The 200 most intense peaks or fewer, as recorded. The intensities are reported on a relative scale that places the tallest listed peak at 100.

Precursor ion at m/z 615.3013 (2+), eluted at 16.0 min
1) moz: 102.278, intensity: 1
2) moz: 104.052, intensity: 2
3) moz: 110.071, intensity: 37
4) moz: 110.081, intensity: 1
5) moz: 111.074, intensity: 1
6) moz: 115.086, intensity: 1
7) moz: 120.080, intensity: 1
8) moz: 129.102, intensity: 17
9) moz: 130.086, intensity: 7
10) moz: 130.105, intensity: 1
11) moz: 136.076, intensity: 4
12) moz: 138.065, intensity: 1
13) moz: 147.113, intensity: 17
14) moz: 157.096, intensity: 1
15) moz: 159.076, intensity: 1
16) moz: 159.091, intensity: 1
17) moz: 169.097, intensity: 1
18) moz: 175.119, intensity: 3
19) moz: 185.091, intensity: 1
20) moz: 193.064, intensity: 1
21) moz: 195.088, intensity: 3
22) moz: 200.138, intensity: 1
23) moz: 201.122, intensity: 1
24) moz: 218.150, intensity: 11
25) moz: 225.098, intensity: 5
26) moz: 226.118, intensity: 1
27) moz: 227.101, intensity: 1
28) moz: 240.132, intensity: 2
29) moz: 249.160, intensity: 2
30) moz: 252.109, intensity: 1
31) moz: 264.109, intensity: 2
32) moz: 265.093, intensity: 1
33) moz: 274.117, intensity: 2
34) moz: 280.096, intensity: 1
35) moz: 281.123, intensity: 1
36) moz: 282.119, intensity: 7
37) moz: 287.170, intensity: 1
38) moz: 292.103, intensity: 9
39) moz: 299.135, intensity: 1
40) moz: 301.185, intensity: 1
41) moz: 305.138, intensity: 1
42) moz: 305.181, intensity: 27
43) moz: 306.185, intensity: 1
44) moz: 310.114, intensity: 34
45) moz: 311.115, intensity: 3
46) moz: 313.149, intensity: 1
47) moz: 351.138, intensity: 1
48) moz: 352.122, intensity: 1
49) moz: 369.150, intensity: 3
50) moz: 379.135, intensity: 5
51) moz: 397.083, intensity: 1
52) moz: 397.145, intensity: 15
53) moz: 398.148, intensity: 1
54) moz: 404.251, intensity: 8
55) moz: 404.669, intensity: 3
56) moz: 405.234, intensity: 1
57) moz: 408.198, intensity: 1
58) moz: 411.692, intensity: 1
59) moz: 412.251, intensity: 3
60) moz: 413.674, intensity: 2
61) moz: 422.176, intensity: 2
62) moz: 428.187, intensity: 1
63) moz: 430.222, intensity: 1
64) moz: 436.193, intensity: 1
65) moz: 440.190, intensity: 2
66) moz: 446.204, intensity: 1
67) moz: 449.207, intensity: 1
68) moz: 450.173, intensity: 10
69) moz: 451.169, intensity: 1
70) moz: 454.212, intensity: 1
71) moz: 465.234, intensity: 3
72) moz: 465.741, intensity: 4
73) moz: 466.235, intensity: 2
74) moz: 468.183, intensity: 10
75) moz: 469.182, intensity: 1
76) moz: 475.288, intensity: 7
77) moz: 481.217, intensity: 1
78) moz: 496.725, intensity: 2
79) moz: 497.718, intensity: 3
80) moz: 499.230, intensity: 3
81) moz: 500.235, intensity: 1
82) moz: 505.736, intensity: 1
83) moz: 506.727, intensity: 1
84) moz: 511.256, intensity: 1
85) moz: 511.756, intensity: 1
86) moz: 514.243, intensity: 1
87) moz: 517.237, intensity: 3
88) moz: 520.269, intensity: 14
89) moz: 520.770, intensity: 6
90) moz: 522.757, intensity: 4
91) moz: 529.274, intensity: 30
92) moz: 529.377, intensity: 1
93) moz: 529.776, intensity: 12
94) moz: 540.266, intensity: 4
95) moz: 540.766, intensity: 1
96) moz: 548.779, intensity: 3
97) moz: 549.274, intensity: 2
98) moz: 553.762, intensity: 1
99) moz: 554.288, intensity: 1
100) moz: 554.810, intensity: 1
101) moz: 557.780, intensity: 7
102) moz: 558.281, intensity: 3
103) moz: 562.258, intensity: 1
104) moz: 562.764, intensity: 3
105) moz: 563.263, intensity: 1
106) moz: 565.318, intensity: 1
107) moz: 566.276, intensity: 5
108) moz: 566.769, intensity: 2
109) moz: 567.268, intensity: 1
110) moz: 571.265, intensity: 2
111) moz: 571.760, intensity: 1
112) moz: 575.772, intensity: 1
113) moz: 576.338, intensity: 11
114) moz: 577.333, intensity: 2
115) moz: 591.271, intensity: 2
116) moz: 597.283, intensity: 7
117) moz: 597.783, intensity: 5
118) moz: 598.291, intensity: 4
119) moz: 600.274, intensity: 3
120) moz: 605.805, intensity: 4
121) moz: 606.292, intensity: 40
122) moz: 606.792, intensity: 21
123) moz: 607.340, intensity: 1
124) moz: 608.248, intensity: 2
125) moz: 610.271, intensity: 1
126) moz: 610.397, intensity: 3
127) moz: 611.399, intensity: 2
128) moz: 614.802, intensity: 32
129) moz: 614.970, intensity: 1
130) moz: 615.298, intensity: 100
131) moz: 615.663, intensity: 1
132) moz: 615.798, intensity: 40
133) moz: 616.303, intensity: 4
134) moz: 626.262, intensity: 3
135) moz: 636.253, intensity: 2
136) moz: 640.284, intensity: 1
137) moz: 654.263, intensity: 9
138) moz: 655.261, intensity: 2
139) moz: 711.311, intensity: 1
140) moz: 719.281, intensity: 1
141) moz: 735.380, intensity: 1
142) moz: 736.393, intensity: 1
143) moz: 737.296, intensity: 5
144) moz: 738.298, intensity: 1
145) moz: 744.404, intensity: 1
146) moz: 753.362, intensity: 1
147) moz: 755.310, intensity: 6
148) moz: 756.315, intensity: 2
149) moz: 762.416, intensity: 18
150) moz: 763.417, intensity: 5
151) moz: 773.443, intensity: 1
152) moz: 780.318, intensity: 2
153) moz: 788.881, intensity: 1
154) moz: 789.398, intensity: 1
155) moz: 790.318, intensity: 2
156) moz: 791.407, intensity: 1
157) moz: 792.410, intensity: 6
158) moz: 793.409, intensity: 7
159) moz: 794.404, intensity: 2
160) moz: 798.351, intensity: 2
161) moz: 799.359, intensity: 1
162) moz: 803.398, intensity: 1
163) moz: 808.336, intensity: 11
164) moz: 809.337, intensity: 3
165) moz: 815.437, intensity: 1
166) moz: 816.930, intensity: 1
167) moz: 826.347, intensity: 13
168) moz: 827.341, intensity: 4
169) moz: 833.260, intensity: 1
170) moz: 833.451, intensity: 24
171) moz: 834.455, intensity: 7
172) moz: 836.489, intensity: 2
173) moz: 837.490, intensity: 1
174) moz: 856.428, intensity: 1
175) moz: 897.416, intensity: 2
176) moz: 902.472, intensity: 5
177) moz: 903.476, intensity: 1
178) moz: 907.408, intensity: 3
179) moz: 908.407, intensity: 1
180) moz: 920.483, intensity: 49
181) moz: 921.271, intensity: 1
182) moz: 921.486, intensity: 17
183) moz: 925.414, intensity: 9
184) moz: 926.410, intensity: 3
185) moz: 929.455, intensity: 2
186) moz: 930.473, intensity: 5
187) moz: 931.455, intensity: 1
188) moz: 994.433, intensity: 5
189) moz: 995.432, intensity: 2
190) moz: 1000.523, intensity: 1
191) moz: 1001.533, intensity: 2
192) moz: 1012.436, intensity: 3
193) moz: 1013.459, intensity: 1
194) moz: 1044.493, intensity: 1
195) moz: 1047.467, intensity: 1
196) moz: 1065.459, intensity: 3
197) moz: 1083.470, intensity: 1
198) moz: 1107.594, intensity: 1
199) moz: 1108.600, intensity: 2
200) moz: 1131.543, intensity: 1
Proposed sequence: DGHSAWTAVSAK (0.99)
Modifications: none | Chemical formula: C53H80N16O18 | Theoretical neutral mass: 1228.5836 Da | Mass error: +3.6 ppm | Matched intensity: 75% | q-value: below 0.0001 | Protein's organism: Akkermansia muciniphila | Neutral mass: 1228.588 Da | Residues whose order the peaks leave open: none
Ions assigned: p^2 (615.298); y9 (920.483); p-H2O^2 (606.292); p^2 13C (615.798); Imm-H (110.071); b3 (310.114); y10^2 (529.274); y3 (305.181); y8 (833.451); p-H2O^2 13C (606.792); y7 (762.416); y9 13C (921.486); y1-H2O (129.102); y1 (147.113); b4 (397.145); y10-H2O^2 (520.269); b8 (826.347); y10^2 13C (529.776); b8-H2O (808.336); y6 (576.338); y2 (218.150); b5 (468.183); b5-H2O (450.173); b6 (654.263); b9 (925.414); b3-H2O (292.103); y4 (404.251); y8 13C (834.455); y1-NH3 (130.086); y5 (475.288); y11^2 (557.780); a3 (282.119); y10-H2O^2 13C (520.770); b7 (755.310); b4-H2O (379.135); y7 13C (763.417); b10-H2O (994.433); b7-H2O (737.296); y9-H2O (902.472); internal-HS (225.098); p^2 13C2 (616.303); internal-GH (195.088); b9-H2O (907.408); y11^2 13C (558.281); y11-H2O^2 (548.779); b9 13C (926.410); b7-H2O^2 (369.150); b3 13C (311.115); b8-H2O^2 (404.669); b10-H2O^2 (497.718); b8-H2O 13C (809.337); b6 13C (655.261); a8 (798.351); b6-H2O (636.253); a5 (440.190); b7 13C (756.315); y11-NH3^2 (549.274); a9 (897.416); b10-H2O 13C (995.432); b8^2 (413.674); y3 13C (306.185); internal-SAWT (446.204); y1-H2O 13C (130.105); b5 13C (469.182); y2-H2O (200.138); y9-H2O 13C (903.476); b10^2 (506.727); Imm-H 13C (111.074); y3-H2O (287.170); y2-NH3 (201.122); internal-SA (159.076); Imm-W (159.091); b4 13C (398.148); b7-H2O 13C (738.298); y8-H2O (815.437); b9-H2O 13C (908.407); y7-H2O (744.404); a8 13C (799.359)

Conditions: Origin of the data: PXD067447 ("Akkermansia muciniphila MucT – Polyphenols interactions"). Sample from Akkermansia muciniphila ATCC BAA-835. Sample details: strain: MucT (ATCC BAA-835); material: cells; medium: basal medium; treatment: vehicle control; time: 21 h. Enzyme: trypsin. Instrument: Orbitrap Exploris 480; fragmentation: HCD.